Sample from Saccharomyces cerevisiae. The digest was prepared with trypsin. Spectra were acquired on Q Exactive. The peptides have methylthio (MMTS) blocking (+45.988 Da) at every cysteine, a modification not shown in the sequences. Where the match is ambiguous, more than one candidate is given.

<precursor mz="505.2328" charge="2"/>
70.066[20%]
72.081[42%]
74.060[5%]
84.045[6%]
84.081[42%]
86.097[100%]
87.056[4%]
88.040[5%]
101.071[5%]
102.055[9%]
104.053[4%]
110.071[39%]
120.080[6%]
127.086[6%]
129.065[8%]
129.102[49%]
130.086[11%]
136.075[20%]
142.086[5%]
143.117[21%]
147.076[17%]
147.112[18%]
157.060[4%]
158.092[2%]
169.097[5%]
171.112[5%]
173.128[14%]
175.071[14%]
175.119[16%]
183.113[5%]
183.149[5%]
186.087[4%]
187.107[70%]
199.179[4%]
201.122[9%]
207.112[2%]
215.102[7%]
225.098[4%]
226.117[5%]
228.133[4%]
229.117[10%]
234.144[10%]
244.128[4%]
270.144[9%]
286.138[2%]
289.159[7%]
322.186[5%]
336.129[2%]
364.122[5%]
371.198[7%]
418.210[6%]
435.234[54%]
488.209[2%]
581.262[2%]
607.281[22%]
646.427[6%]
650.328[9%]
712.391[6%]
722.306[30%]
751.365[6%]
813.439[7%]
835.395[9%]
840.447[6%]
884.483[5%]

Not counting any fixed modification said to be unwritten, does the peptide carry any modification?
No, there is none to report.

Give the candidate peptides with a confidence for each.
SSLDGDPYR, 99%

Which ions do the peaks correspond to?
175.119 y1; 435.234 y3; 607.281 y5; 722.306 y6; 835.395 y7; 175.071 b2; 158.092 y1-NH3; 418.210 y3-NH3; 157.060 b2-H2O; 270.144 b3-H2O; 147.076 a2; 286.138 int. LDG; 70.066 Imm-P; 86.097 Imm-L/I; 88.040 Imm-D; 136.075 Imm-Y

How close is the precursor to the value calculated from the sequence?
Using the theoretical m/z of 505.2329, one obtains an error of -0.2 ppm.